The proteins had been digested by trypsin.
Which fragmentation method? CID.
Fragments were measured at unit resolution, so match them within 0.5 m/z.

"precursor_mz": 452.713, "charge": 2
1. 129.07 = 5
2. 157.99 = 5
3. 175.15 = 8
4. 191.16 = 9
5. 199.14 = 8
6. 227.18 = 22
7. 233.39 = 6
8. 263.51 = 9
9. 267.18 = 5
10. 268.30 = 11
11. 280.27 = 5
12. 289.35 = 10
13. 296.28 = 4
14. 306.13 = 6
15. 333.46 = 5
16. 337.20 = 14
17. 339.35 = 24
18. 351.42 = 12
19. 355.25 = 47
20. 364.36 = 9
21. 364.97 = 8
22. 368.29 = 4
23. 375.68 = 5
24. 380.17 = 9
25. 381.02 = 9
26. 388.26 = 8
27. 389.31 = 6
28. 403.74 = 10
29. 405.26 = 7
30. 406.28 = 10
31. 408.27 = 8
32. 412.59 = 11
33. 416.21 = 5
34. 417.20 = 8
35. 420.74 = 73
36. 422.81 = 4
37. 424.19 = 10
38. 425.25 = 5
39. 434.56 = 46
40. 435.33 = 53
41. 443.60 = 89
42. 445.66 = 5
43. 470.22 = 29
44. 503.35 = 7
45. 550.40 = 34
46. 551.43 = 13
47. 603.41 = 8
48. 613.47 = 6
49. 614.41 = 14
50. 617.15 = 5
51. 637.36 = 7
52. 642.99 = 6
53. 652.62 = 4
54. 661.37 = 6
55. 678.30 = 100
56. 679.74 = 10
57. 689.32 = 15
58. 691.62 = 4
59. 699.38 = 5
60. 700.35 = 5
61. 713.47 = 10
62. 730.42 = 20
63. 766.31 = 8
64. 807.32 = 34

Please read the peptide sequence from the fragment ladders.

With m/z 452.713 and charge 2+, the precursor has a neutral mass of 903.411 Da.

Take water plus a proton (19.018) as the start and read the y series from the C-terminus:
y1 175.15: +156.13 = R
y3 435.33: +260.18 = a gap that could be E + M, or F + L/I, or L/I + M(+15.99), or P + Y
y4 550.40: +115.07 = D
y5 678.30: +127.90 = K/Q
y6 807.32: +129.02 = E
Gap from the last y ion to MH+: 97.10 = P

b series, reading in from the N-terminus, initial value a proton (1.007):
b2 227.18: +226.17 = a gap that could be E + P, or L/I + L/I
b3 355.25: +128.07 = K/Q
b4 470.22: +114.97 = D
b5 617.15: +146.93 = a mass that would fit F, or M(+15.99)
b6 730.42: +113.27 = L/I
What remains between the final b ion and the whole peptide (MH+, less water)? 155.99 = R

Reading, N- to C-terminus: PE(K/Q)D<gap 146.93>LR (unresolved stretches are given as masses). Leu and Ile weigh the same, so both are written L.

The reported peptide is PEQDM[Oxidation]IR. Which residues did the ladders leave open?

146.93 = M[Oxidation] (calculated 147.035)
The peptide's calculated mass is 903.412 Da.

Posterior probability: 0.99
Annotation: [(175.15, "y1"), (199.14, "a2"), (227.18, "b2"), (337.20, "b3-H2O"), (355.25, "b3"), (435.33, "y3"), (443.60, "parent-H2O++"), (470.22, "b4"), (550.40, "y4"), (551.43, "y4 isotope"), (617.15, "b5"), (661.37, "y5-NH3"), (678.30, "y5"), (730.42, "b6"), (807.32, "y6")]